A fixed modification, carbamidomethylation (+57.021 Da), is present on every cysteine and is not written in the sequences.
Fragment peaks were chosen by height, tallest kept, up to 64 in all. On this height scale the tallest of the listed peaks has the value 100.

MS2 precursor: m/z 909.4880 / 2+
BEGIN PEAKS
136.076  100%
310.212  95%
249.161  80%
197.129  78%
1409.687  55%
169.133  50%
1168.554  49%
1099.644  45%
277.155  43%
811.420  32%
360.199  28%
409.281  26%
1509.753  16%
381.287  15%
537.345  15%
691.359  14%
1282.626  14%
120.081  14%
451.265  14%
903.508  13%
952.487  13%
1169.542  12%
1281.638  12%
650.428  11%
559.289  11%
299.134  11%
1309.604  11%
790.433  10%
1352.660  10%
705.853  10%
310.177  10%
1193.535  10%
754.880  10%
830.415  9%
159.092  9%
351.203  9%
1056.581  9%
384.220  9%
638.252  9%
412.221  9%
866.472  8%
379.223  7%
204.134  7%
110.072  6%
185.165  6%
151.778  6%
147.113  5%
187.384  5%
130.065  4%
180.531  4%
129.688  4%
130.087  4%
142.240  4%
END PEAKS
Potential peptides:
1. PVLVGALSESKEQEFGK [99%]
PTMs: none; Chemical formula: C81H132N20O27; Calculated monoisotopic mass: 1816.9571 Da; Bonds covered: 10 of 16; Residues the ladder does not order: P1-V2, S8-E9, S10-E14
Labelled peaks: 147.11 is y_1; 204.13 is y_2; 351.20 is y_3; 952.49 is y_8; 1168.55 is y_10; 1281.64 is y_11; 1352.66 is y_12; 1409.69 is y_13; 754.88 is y_14++; 811.42 is y_15++; 197.13 is b_2; 310.21 is b_3; 409.28 is b_4; 537.35 is b_6; 650.43 is b_7; 130.09 is y_1-NH3; 169.13 is a_2; 381.29 is a_4; 120.08 is immonium F

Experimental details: The sample analysed here came from Homo sapiens. Fragmentation = HCD.